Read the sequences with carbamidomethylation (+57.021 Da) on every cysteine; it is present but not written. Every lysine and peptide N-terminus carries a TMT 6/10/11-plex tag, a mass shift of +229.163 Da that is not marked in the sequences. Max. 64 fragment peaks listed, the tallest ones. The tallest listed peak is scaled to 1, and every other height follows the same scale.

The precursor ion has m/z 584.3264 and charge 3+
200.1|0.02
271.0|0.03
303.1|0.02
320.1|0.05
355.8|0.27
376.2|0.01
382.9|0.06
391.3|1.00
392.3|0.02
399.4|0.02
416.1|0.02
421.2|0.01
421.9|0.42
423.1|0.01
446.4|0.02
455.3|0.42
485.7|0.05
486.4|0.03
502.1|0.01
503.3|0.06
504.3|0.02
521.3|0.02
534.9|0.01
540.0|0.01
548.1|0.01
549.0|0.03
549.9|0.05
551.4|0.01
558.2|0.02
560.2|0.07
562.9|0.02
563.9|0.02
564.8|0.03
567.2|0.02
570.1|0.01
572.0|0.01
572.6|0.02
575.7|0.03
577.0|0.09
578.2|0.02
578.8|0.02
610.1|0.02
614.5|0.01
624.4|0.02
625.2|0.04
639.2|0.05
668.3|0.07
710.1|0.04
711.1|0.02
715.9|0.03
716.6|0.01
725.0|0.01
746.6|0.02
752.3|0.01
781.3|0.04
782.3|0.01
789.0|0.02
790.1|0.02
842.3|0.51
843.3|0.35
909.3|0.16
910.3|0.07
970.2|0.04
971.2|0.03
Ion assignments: 416.1: y3 | 503.3: y4 | 842.3: y7 | 421.9: y7^2 | 970.2: y8 | 485.7: y8^2 | 639.2: b4 | 710.1: b5 | 355.8: b5^2 | 781.3: b6 | 391.3: b6^2 | 909.3: b7 | 455.3: b7^2 | 668.3: b11^2 | 715.9: b12-18^2 | 504.3: y4 M+1 | 711.1: b5 M+1 | 782.3: b6 M+1 | 843.3: y7 M+1 | 910.3: b7 M+1 | 971.2: y8 M+1
Putative peptide: SPPQAAQPELSLQR (99%)
Modifications: only the fixed ones
Molecular formula: C73[13C]4H128N21[15N]O24
Bond coverage: 6 of 13
Protein match: Receptor-type tyrosine-protein phosphatase-like N (Ptprn, Q60673)
Taxon: Mus musculus
Stretches of unproven order: S1-Q4, P8-L10, L12-R14

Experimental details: Derived from Mus musculus. Enzyme used for proteolysis: trypsin. Precursors were fragmented using CID. Expect fragment mass errors of up to 0.5 m/z.